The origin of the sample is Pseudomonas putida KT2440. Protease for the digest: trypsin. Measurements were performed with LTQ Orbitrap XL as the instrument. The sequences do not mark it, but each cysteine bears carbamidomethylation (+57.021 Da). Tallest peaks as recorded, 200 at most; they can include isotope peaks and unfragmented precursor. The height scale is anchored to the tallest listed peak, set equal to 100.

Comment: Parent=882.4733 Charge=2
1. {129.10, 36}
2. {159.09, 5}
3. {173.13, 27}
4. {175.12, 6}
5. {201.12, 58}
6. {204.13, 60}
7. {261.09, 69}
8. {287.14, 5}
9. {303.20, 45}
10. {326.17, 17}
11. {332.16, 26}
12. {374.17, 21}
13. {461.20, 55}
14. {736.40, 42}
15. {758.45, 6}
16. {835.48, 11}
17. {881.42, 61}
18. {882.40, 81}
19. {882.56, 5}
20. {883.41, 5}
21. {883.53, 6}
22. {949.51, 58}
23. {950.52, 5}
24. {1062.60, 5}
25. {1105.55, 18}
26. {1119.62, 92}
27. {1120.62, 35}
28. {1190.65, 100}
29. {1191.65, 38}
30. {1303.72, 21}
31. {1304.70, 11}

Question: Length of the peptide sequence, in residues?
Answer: A total of 17 residues.

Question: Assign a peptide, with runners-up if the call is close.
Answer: SLMEIAGLNVGNYVVGK
Estimated confidence: almost certain
Competing matches: -

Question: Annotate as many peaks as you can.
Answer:
- y1-18, 129.10
- a2, 173.13
- b2, 201.12
- y2, 204.13
- internal ME, 261.09
- y3, 303.20
- b3, 332.16
- internal LME, 374.17
- b4, 461.20
- y7, 736.40
- y8, 835.48
- y9, 949.51
- y9 isotope, 950.52
- y10, 1062.60
- y11, 1119.62
- y11 isotope, 1120.62
- y12, 1190.65
- y12 isotope, 1191.65
- y13, 1303.72

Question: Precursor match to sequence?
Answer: The m/z should be 882.4717 in theory, so the error is +1.9 ppm.

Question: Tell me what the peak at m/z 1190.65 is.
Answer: m/z 1190.65 is labelled y12, which refers to the last 12 residues (AGLNVGNYVVGK), charge 1+.

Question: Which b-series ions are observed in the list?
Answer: b2, b3 and b4.